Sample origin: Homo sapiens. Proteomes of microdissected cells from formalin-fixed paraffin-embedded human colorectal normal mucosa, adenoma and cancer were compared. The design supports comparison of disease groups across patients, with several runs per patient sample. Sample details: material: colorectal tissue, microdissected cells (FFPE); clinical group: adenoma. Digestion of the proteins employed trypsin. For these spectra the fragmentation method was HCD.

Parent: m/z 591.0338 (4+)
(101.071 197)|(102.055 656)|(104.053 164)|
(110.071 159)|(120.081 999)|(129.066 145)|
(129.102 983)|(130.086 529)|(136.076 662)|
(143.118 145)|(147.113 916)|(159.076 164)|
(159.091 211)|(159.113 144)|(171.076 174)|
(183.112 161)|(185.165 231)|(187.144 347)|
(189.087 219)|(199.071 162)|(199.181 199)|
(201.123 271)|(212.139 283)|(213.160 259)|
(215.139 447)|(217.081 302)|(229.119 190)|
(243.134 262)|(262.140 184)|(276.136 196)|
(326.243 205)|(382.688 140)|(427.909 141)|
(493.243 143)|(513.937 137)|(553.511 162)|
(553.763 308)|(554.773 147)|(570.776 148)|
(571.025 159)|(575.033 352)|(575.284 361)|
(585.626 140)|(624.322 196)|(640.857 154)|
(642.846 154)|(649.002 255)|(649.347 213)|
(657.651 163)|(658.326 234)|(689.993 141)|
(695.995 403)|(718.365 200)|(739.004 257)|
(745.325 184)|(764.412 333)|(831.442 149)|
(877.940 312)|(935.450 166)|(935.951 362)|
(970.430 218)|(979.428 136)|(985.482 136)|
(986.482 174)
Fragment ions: 102.06 is imm(E), 104.05 is imm(M), 120.08 is imm(F), 129.10 is y1-H2O, 130.09 is y1-NH3, 147.11 is y1, 212.14 is b2-CH4SO, 262.14 is y2, 276.14 is b2, 575.03 is precursor-CH4SO 4+, 575.28 is precursor-CH4SO 4+ M+1, 585.63 is y14 3+, 640.86 is y10 2+, 657.65 is y16 3+, 696.00 is y17 3+, 739.00 is b18 3+, 877.94 is y14 2+, 935.45 is y15 2+, 935.95 is y15 2+ M+1
Sequence: M(+15.99)KDTDSEEEIREAFRVFDK
Probability: 90%
Modified residues: oxidation on M1
Molecular formula: C100H157N27O37S
Precursor mass error: +4.5 ppm
Cleavages seen: 7 of 18